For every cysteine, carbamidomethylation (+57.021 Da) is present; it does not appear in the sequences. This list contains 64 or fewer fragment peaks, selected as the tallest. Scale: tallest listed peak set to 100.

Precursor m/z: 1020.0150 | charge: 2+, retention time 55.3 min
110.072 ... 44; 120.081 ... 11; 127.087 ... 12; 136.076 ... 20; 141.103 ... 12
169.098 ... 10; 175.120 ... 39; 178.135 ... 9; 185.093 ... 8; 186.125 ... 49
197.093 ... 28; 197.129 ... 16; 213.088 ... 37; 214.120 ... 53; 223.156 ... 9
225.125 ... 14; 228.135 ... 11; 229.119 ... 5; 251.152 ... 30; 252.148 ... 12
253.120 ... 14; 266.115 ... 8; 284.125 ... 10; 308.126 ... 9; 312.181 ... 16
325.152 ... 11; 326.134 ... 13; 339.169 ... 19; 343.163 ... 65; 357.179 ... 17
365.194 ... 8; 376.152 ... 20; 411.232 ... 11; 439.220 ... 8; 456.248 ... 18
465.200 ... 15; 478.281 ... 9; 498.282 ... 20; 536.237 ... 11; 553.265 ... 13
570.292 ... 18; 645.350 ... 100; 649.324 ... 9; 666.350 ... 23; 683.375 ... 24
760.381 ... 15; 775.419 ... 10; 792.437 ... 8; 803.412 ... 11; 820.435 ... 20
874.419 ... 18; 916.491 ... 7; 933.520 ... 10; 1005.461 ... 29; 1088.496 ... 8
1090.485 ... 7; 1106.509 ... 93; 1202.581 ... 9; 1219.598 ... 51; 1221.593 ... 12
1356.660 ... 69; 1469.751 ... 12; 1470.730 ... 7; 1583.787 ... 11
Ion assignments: 175.120 = y1, 312.181 = y2, 498.282 = y4, 645.350 = y5, 760.381 = y6, 874.419 = y7, 1005.461 = y8, 1106.509 = y9, 1219.598 = y10, 1356.660 = y11, 1469.751 = y12, 1583.787 = y13, 214.120 = b2, 343.163 = b3, 456.248 = b4, 570.292 = b5, 683.375 = b6, 820.435 = b7, 933.520 = b8, 1088.496 = y9-H2O, 1202.581 = y10-NH3, 197.093 = b2-NH3, 325.152 = b3-H2O, 326.134 = b3-NH3, 439.220 = b4-NH3, 553.265 = b5-NH3, 666.350 = b6-NH3, 803.412 = b7-NH3, 916.491 = b8-NH3, 186.125 = a2, 792.437 = a7, 223.156 = internal-IH-CO, 228.135 = internal-LN, 229.119 = internal-VE, 251.152 = internal-IH, 339.169 = internal-ELN-H2O, 357.179 = internal-ELN, 365.194 = internal-NIH, 478.281 = internal-LNIH, 110.072 = imm(H), 120.081 = imm(F)
Possible sequences:
#1 NVELNIHLTMNDFSVHR, probability 99%
Modified residues: none; Precursor mass error: +4.9 ppm; Matched intensity: 78%; Bonds covered: 14 of 16; Organism: Homo sapiens; Precursor neutral mass: 2038.015 Da

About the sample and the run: The sample material stems from Homo sapiens. The peptides result from digestion with trypsin. Fragment ions were generated by HCD.